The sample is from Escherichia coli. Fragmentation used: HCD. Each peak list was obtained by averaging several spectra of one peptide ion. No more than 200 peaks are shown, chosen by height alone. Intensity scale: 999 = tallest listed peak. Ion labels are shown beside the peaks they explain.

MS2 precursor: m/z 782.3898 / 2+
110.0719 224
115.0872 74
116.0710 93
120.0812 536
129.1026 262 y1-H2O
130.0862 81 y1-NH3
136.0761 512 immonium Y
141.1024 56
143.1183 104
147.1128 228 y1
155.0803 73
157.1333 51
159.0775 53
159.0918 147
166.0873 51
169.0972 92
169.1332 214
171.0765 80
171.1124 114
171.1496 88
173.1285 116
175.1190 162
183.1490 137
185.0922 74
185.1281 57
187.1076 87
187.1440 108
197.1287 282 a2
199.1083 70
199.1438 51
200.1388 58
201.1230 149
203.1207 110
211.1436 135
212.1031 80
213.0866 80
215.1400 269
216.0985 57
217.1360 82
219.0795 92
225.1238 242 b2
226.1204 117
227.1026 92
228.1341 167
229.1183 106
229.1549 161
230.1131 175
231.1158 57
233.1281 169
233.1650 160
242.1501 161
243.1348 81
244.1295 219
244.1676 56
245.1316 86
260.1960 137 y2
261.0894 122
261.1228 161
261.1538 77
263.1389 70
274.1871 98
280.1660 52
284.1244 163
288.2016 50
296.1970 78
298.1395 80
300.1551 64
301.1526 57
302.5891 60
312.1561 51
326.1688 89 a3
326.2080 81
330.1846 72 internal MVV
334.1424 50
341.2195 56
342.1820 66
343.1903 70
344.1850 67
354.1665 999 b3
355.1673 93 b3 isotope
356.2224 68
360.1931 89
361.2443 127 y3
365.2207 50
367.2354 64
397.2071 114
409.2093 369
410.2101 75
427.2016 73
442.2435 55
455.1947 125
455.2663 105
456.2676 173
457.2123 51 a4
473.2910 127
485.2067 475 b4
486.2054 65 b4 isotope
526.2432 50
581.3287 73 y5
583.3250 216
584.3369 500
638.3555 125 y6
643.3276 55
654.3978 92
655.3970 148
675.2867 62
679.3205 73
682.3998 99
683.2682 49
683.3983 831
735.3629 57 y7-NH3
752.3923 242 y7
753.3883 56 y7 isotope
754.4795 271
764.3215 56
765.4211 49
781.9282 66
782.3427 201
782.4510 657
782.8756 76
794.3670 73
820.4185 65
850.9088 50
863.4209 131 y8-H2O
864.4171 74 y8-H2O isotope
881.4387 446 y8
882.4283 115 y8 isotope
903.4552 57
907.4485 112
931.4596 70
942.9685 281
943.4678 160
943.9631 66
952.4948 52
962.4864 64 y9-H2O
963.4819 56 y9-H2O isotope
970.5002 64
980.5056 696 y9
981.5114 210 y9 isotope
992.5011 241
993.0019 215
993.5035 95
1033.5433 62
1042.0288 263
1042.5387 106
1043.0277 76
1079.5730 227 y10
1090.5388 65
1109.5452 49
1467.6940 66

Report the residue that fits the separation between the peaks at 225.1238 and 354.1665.
Gap 129.0427: glutamate (E), residue mass 129.0426.

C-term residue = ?
K (lysine).

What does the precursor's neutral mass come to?
Computed: 1562.765 Da. Method: (m/z − 1.00728) × 2.

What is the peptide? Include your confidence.
#1 E[Glu->pyro-Glu]LEMVVENGGYTLK: 99%

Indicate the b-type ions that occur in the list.
b2, b3 and b4.

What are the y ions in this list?
y1, y2, y3, y5, y6, y7, y8, y9 and y10.

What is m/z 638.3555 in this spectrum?
The signal at m/z 638.3555 corresponds to y6, namely the last 6 residues (GGYTLK), charge 1+.